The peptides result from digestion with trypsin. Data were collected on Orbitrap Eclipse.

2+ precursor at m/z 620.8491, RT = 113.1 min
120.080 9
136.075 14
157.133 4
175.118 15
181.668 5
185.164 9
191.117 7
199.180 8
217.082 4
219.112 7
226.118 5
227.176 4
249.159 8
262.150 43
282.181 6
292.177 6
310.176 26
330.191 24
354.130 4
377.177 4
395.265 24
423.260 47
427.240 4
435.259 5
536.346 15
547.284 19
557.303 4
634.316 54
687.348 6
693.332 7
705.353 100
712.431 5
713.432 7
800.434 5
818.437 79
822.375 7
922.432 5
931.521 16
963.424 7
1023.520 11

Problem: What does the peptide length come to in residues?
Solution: 12 residues.

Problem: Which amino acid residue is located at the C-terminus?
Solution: It is arginine (R).

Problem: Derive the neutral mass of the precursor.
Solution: That works out to 1239.684 Da: (m/z − 1.00728) × 2.

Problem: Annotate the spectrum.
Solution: 175.118 y1 +R | 262.150 y2 +S | 377.177 y3 +D | 547.284 y5 +GL | 634.316 y6 +S | 705.353 y7 +A | 818.437 y8 +L | 931.521 y9 +I | 310.176 b3 +(-17.03)-QVV | 423.260 b4 +I | 536.346 b5 +L | 687.348 y7-H2O | 800.434 y8-H2O | 282.181 a3 | 395.265 a4 | 199.180 internal IL-CO | 227.176 internal IL

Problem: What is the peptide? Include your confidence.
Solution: (-17.03)-QVVILASGLDSR (99%)

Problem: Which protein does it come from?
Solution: Putative S-adenosyl-L-methionine-dependent methyltransferase Rv0726c (Rv0726c, P9WFI7), residues 110 to 121; the same sequence is also encoded elsewhere (other genes: 2).

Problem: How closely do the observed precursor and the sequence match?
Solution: Expected m/z 620.8484; deviation +1.1 ppm.

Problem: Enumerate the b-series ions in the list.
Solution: b3, b4 and b5.